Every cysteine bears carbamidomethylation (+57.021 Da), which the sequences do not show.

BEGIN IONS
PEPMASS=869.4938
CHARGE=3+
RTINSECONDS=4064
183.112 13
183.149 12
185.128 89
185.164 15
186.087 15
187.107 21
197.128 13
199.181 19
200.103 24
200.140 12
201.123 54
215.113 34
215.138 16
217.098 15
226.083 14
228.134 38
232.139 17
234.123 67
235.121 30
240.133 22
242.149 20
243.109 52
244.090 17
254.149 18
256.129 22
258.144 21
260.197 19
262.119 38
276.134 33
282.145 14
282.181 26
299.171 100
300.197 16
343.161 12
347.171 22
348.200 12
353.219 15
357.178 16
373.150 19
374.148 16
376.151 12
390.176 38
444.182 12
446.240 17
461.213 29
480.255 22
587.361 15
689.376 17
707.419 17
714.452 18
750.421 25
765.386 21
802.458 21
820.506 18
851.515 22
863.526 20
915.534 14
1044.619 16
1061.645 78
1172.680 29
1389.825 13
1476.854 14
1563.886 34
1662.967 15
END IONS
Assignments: 185.128 -> b(2); 240.133 -> int. AVS-H2O; 258.144 -> int. AVS; 260.197 -> y(2); 282.145 -> b(3)-NH3; 299.171 -> b(3); 347.171 -> int. FQA; 390.176 -> int. NFQ; 446.240 -> b(4); 461.213 -> int. NFQA; 689.376 -> int. PLHNLN; 714.452 -> y(6); 851.515 -> y(7); 1044.619 -> y(9)-NH3; 1061.645 -> y(9); 1172.680 -> y(10)-NH3; 1389.825 -> y(12); 1476.854 -> y(13); 1563.886 -> y(14); 1662.967 -> y(15)
Sequence: AINFQAVSIVSSSIQPLHNLNLLK
Confidence in the match: fairly high, 90%
Other contenders: -
Mods: none
Molecular formula: C118H196N32O34
Calculated monoisotopic mass: 2605.4592 Da
Intensity explained: 40%
Cleavages seen: 11 of 23
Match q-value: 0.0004
Order not shown by the fragments: A1-I2, Q5-I9, S13-Q15, P16-L17, N19-L22, L23-K24

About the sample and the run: enzyme=trypsin. The data were collected using HCD fragmentation.